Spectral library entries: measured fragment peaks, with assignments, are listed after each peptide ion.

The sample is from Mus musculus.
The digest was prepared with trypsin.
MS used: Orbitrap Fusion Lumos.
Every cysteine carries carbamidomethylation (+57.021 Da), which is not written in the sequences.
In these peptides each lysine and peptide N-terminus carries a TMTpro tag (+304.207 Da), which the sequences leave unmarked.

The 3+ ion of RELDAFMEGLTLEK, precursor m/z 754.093
101.0707 -> 19; 104.0530 -> 24 immonium M; 110.0720 -> 71;
120.0814 -> 71 immonium F; 136.0768 -> 30; 159.0924 -> 16;
175.1199 -> 35; 212.1025 -> 18; 215.1403 -> 21 internal LT;
230.1712 -> 46; 272.1639 -> 13; 284.7547 -> 14;
305.2155 -> 32 tag ion; 327.7785 -> 15; 376.8460 -> 17;
388.2879 -> 24; 409.3483 -> 15; 409.7391 -> 44 b4++;
431.2556 -> 14; 445.2565 -> 21 b5++; 451.3204 -> 100 y1+;
504.7934 -> 17; 518.7963 -> 27 b6++; 562.3594 -> 16 a2+;
580.3684 -> 61 y2+; 584.3168 -> 19 b7++; 597.8564 -> 39;
648.8324 -> 30 b8++; 649.3453 -> 19; 677.3513 -> 23 b9++;
677.8467 -> 36 b9++ isotope; 689.4360 -> 17; 723.3870 -> 20;
751.3817 -> 80; 775.4159 -> 19 b11-H2O++; 775.9082 -> 22 b11-NH3++;
793.9382 -> 19; 794.4791 -> 26 y4+; 807.9250 -> 21;
808.4301 -> 32; 818.4628 -> 26 b4+; 1009.5863 -> 18;
1354.7260 -> 17 y9-NH3+; 1452.8623 -> 16; 1879.2164 -> 14;
2242.6499 -> 16
How sure: 0.99

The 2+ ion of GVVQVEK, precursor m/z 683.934
109.2169 -> 21; 110.0720 -> 65; 113.1079 -> 42;
114.1114 -> 62; 115.1084 -> 59; 117.1148 -> 24;
124.3159 -> 22; 175.1202 -> 39; 201.3536 -> 17;
230.1719 -> 93; 240.4771 -> 18; 249.1003 -> 18;
255.2081 -> 20; 299.0625 -> 18; 305.2171 -> 52 tag ion;
359.0300 -> 49; 362.2365 -> 45 b1+; 388.2893 -> 31;
418.2974 -> 28; 433.3123 -> 41 a2+; 451.3228 -> 74 y1+;
461.3049 -> 78 b2+; 522.3646 -> 22; 548.3760 -> 70;
560.3749 -> 81 b3+; 580.3680 -> 28 y2+; 679.4354 -> 49 y3+;
688.4272 -> 98 b4+; 787.5024 -> 39 b5+; 790.4509 -> 21 y4-NH3+;
807.4988 -> 21 y4+; 819.4696 -> 30; 906.5663 -> 20 y5+;
916.5475 -> 55 b6+; 950.5258 -> 22; 1137.6656 -> 25;
1210.7369 -> 59; 1211.7336 -> 100; 1302.3075 -> 22
How sure: 0.99

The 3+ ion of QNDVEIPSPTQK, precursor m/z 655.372
101.0715 -> 13 immonium Q; 102.0557 -> 13 immonium E; 110.0717 -> 39;
120.0809 -> 22; 136.0767 -> 13; 155.0827 -> 8;
157.0981 -> 14 internal PS-CO; 167.0830 -> 8 internal PS-H2O; 171.1141 -> 14 internal PT-CO;
175.1193 -> 28; 185.0929 -> 10 internal PS; 199.1098 -> 10 internal PT;
200.1416 -> 6; 212.1049 -> 6; 226.1198 -> 6;
228.1361 -> 7; 230.1707 -> 20; 255.1483 -> 6;
272.1729 -> 91; 281.1896 -> 6; 286.6794 -> 8;
300.6777 -> 24; 305.2171 -> 29 tag ion; 340.7162 -> 6 y3++;
374.2092 -> 9; 376.2499 -> 9; 388.2909 -> 15;
389.2447 -> 25 y4++; 404.2844 -> 10; 405.2827 -> 7 a1+;
421.3120 -> 11; 433.2753 -> 21 b1+; 443.2435 -> 46;
450.3177 -> 7; 451.3233 -> 58 y1+; 463.2862 -> 8;
475.3216 -> 14; 489.2610 -> 10; 499.7852 -> 11;
518.3290 -> 16; 538.3535 -> 9; 547.3204 -> 10 b2+;
548.3799 -> 9; 562.3547 -> 14 y2-NH3+; 579.3827 -> 35 y2+;
586.3121 -> 11; 600.3483 -> 16; 638.3874 -> 8;
649.3739 -> 6 p-H2O+++; 662.3442 -> 84 b3+; 680.4326 -> 24 y3+;
749.3809 -> 8; 761.4180 -> 30 b4+; 766.4516 -> 9;
777.4792 -> 23 y4+; 823.4587 -> 6; 862.4637 -> 15 a5+;
864.5160 -> 8 y5+; 874.4930 -> 7; 890.4587 -> 100 b5+;
961.5629 -> 14 y6+; 1003.5455 -> 12 b6+; 1154.5999 -> 10;
1155.6354 -> 8
How sure: 0.99